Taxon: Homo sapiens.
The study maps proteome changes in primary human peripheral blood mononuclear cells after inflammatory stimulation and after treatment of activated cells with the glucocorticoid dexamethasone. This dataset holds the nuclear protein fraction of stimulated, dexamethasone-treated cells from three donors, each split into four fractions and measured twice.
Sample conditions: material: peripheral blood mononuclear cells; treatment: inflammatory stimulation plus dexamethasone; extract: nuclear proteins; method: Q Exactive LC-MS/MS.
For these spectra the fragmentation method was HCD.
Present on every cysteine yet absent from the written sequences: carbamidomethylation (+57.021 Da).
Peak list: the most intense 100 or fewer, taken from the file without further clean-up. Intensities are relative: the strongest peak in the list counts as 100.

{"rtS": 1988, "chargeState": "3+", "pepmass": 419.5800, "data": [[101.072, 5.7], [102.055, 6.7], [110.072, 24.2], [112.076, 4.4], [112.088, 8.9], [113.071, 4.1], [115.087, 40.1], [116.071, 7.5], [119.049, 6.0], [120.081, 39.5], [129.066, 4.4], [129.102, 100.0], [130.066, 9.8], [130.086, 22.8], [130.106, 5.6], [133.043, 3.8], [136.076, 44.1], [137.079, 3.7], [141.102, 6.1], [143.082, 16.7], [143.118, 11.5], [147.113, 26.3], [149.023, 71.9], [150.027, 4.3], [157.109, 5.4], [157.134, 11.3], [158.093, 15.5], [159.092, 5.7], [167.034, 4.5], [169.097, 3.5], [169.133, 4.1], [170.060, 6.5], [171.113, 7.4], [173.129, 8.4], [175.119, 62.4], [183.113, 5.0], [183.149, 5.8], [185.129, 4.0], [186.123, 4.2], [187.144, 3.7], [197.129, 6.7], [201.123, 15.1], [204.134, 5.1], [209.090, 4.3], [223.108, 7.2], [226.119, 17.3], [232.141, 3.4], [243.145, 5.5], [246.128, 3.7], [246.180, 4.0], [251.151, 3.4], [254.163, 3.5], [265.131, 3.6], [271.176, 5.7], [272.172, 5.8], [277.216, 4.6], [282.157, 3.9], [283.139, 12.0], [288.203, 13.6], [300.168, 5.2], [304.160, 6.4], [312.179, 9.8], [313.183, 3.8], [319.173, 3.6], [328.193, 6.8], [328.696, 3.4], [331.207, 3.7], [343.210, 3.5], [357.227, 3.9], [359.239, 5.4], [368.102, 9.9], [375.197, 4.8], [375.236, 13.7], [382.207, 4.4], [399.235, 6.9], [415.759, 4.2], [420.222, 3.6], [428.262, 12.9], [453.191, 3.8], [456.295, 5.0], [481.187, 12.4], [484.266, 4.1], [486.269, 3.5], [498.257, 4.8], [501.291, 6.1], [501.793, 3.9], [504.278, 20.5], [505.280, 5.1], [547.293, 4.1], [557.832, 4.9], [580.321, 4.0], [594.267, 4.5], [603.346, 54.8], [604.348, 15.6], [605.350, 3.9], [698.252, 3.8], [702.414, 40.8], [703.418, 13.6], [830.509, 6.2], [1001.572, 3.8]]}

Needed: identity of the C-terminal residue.
Arginine [R].

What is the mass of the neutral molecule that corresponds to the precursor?
First m/z − 1.00728, then × 3: 1255.718 Da.

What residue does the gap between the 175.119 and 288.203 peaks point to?
The step is 113.084; leucine or isoleucine (L/I) has residue mass 113.084 and matches it.

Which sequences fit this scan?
{"AALGNKVVESLR": 0.99}

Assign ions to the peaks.
175.119 y1, 288.203 y2, 375.236 y3, 504.278 y4, 603.346 y5, 702.414 y6, 830.509 y7, 415.759 y7++, 1001.572 y9, 501.291 y9++, 557.832 y10++, 143.082 b2, 157.109 y1-H2O, 158.093 y1-NH3, 271.176 y2-NH3, 357.227 y3-H2O, 486.269 y4-H2O, 115.087 a2, 300.168 int GNK, 399.235 int GNKV, 102.055 E immonium, 112.088 R-NH3 immonium, 501.793 y9++ M+1, 505.280 y4 M+1, 604.348 y5 M+1, 605.350 y5 M+2, 703.418 y6 M+1

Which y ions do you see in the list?
y1, y2, y3, y4, y5, y6, y7, y9 and y10.

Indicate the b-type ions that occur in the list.
b2.

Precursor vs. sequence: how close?
The calculated m/z comes out at 419.5822, for an error of -5.3 ppm.